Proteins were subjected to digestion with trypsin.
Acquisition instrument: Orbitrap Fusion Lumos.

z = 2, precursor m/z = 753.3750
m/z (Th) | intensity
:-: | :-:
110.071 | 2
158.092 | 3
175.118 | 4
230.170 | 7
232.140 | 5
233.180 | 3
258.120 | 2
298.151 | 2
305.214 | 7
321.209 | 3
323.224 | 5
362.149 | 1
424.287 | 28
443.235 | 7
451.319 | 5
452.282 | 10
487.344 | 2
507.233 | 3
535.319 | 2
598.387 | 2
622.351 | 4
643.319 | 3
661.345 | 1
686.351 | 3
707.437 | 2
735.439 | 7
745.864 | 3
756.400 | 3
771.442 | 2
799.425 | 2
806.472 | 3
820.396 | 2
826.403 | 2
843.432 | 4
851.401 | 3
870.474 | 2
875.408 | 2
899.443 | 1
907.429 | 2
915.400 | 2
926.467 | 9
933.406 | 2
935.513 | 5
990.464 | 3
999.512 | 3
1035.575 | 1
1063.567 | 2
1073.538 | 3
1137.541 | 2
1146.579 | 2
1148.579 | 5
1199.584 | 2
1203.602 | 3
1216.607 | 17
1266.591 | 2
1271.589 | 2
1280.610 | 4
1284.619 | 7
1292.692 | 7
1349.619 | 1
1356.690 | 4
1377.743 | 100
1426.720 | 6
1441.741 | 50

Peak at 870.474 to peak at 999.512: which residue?
The spacing comes out at 129.038. That corresponds to glutamate (E), residue mass 129.043.

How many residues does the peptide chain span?
It has 10 residues.

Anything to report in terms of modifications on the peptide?
Yes; a TMTpro tag on the N-terminus, oxidation on M2 and oxidation on M8.

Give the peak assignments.
175.118: y1 +R
232.140: y2 +G
507.233: y4 +QM(ox)
820.396: y7 +IAE
907.429: y8 +S
452.282: b1 +(tmtpro)-F
686.351: b3 +M(ox)S
799.425: b4 +I
870.474: b5 +A
999.512: b6 +E
158.092: y1-17
362.149: y3-17
443.235: y4-64
643.319: y6-64
756.400: y7-64
843.432: y8-64
990.464: y9-64
535.319: b2-64
622.351: b3-64
735.439: b4-64
806.472: b5-64
935.513: b6-64
1063.567: b7-64
424.287: a1
771.442: a4
305.214: whole tag

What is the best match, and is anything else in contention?
(tmtpro)-FM(ox)SIAEQM(ox)GR, confident, 99%

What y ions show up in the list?
y1, y2, y4, y7 and y8.

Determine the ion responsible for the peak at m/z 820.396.
m/z 820.396 is y7: the last 7 residues (IAEQMGR), charge 1+.

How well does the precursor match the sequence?
Using the theoretical m/z of 753.3742, one obtains an error of +1.0 ppm.